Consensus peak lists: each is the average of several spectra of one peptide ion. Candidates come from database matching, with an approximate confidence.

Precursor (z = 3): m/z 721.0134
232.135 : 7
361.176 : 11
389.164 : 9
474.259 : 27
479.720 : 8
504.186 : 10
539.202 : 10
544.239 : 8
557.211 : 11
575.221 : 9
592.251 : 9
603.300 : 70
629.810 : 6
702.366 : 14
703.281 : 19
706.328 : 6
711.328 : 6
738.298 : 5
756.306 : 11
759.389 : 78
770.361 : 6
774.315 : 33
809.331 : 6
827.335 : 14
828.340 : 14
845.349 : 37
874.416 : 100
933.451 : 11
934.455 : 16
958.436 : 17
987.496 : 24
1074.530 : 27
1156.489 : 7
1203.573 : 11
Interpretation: STAEDAQAALESLDGVELEGR (99%)
Order not fixed by the main ion series: S1-E4, G20-R21
Peak identities:
- 232.135: y2
- 361.176: y3
- 389.164: b4
- 474.259: y4
- 504.186: b5
- 557.211: b6-H2O
- 575.221: b6
- 603.300: y5
- 702.366: y6
- 703.281: b7
- 756.306: b8-H2O
- 759.389: y7
- 774.315: b8
- 827.335: b9-H2O
- 828.340: b9-H2O isotope
- 845.349: b9
- 874.416: y8
- 958.436: b10
- 987.496: y9
- 1074.530: y10
- 1156.489: b12-H2O
- 1203.573: y11

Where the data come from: Sample from Zea mays. Method used for fragmentation: CID.